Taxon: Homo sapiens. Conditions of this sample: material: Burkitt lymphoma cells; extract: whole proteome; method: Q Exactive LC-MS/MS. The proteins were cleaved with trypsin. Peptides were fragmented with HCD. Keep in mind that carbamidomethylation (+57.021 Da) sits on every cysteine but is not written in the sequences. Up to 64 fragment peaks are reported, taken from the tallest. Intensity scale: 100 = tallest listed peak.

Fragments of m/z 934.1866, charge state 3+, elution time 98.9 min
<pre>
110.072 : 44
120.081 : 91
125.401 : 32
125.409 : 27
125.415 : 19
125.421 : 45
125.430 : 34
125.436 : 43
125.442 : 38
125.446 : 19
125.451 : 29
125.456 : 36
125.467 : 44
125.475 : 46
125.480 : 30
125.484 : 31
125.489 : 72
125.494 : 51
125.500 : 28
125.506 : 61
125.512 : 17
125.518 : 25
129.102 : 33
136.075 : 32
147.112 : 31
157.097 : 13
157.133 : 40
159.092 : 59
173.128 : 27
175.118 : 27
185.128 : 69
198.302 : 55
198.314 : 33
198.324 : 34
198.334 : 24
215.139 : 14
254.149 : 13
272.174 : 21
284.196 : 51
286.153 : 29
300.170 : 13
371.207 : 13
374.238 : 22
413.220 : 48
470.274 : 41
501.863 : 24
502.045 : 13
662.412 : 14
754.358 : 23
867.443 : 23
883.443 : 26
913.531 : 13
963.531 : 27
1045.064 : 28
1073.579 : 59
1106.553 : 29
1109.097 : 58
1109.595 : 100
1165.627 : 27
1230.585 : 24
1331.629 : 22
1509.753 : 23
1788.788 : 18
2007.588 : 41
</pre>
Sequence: AIVWLAGYNATTQEIVRPSELLAGVK via the M+1 peak
Match probability: 0.90
Other contenders: none
Modifications: none
Theoretical neutral mass: 2798.5331 Da
Intensity explained: 32%
Cleavages seen: 10 of 25
Source protein: Nck-associated protein 1-like (NCKAP1L, P55160)
Observed mass: 2799.538 Da (M+1 peak)
Order taken from the database: A1-I2, N9-R17, P18-L22, A23-V25
Fragment assignments:
ion	m/z
y1	147.112
y4	374.238
y9	913.531
y18 2+	963.531
y19 2+	1045.064
y20 2+	1073.579
y21 2+	1109.097
y22 2+	1165.627
b2	185.128
b3	284.196
b4	470.274
y1-H2O	129.102
a2	157.133
internal WLA	371.207
imm Y	136.075
imm W	159.092
y21 2+ isotope	1109.595